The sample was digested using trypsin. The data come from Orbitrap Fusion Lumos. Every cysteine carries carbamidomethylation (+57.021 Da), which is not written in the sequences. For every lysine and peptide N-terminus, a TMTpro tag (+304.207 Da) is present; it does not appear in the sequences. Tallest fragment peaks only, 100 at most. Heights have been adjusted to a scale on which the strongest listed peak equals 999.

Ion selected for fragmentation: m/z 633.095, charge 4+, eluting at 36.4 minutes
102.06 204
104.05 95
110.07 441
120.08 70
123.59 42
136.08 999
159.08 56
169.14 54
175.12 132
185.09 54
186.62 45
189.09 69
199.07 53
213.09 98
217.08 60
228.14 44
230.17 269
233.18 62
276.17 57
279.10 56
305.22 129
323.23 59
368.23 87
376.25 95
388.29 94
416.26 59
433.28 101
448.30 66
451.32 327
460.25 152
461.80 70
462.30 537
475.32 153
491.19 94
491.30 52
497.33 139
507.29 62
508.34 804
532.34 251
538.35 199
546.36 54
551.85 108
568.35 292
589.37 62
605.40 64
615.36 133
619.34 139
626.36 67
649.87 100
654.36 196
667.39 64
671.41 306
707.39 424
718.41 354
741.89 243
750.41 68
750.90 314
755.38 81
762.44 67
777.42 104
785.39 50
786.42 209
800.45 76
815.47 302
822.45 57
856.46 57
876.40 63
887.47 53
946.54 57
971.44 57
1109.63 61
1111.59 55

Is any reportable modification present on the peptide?
Negative.

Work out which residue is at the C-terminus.
Lysine, symbol K.

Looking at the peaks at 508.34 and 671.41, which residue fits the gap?
Spacing 163.07 -> tyrosine (Y), residue mass 163.06.

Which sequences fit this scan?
{"WKPDYDSAASEYGK": "very high, 99%"}

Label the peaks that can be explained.
y1 = 451.32 | y2 = 508.34 | y3 = 671.41 | y4 = 800.45 | b1 = 491.30 | b2(2+) = 462.30 | b4(2+) = 568.35 | b5(2+) = 649.87 | b6(2+) = 707.39 | b7(2+) = 750.90 | b8(2+) = 786.42 | b7-H2O(2+) = 741.89 | b8-H2O(2+) = 777.42 | b10-H2O(2+) = 856.46 | int(SA) = 159.08 | int(PD-CO) = 185.09 | int(SE-CO) = 189.09 | int(SE-H2O) = 199.07 | int(PD) = 213.09 | int(SE) = 217.08 | int(DY) = 279.10 | E immonium = 102.06 | Y immonium = 136.08 | intact tag = 305.22

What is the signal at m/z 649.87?
m/z 649.87: b5(2+), the first 5 residues (WKPDY), charge 2+.

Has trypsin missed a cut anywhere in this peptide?
None.

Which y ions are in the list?
y1, y2, y3 and y4.

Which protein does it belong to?
Gamma-soluble NSF attachment protein (Napg, Q9CWZ7), residues 27 to 40.